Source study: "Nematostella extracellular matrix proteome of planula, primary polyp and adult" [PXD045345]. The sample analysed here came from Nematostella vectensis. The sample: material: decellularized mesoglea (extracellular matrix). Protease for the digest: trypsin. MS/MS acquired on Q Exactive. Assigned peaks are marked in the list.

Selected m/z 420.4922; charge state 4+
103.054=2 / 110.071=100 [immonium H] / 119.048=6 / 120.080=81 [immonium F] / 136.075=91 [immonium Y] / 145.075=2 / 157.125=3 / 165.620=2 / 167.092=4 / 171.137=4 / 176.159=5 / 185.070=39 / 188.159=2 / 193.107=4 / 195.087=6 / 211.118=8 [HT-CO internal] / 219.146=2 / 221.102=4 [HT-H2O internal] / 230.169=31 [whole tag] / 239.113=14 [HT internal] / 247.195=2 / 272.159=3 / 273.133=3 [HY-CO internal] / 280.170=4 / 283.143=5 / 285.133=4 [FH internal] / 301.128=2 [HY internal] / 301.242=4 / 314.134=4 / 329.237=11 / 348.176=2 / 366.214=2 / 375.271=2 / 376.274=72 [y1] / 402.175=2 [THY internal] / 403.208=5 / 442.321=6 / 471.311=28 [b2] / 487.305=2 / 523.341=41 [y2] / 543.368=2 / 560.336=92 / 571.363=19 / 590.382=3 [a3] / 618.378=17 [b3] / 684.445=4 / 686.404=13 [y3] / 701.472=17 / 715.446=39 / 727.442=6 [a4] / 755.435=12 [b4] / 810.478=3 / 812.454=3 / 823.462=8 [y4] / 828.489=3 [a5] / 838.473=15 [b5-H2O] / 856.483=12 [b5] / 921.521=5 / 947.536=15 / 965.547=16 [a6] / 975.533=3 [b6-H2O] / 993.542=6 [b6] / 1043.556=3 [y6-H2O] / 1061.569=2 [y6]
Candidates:
- (tmt)-QLFHTHYFK(tmt) | 99%
Molecular formula: C76[13C]8H121N17[15N]2O17
Precursor mass error: +0.0 ppm
Bond coverage: 7 of 8
Organism: Nematostella vectensis
Neutral mass: 1677.940 Da
Order not shown by the fragments: Q1-L2